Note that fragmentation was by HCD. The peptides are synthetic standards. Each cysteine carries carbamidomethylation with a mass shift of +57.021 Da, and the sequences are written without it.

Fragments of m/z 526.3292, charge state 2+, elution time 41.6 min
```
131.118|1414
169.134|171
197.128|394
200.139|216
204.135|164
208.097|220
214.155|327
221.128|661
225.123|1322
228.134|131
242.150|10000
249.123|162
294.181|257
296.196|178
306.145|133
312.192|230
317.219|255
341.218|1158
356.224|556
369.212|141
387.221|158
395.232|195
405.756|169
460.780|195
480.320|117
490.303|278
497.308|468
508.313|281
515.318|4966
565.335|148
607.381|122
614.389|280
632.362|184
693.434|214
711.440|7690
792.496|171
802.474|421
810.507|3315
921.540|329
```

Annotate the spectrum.
mz,ion
169.134,internal-VP-CO
197.128,internal-VP
200.139,internal-QV-CO
204.135,y2+
214.155,a2+
225.123,b2-NH3+
228.134,internal-QV
242.150,b2+
294.181,internal-PVP
296.196,internal-VPV
312.192,internal-PTL
317.219,y3+
341.218,b3+
356.224,y7++
369.212,internal-PTLG
405.756,y8++
460.780,y9-H2O++
497.308,y5-H2O+
508.313,internal-PVPTL
515.318,y5+
565.335,internal-PVPTLG
614.389,y6+
693.434,y7-H2O+
711.440,y7+
792.496,y8-H2O+
810.507,y8+
921.540,y9-NH3+

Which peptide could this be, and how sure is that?
LQVPVPTLGK
ID confidence: very high

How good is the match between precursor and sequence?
+0.1 ppm, based on a calculated m/z of 526.3291.

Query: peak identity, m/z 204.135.
Ion: y2+. m/z: 204.135. Corresponds to the last 2 residues (GK), charge 1+.

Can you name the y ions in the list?
y2, y3, y5, y6, y7 and y8.

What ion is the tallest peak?
m/z 242.150 represents b2+, namely the first 2 residues (LQ), charge 1+.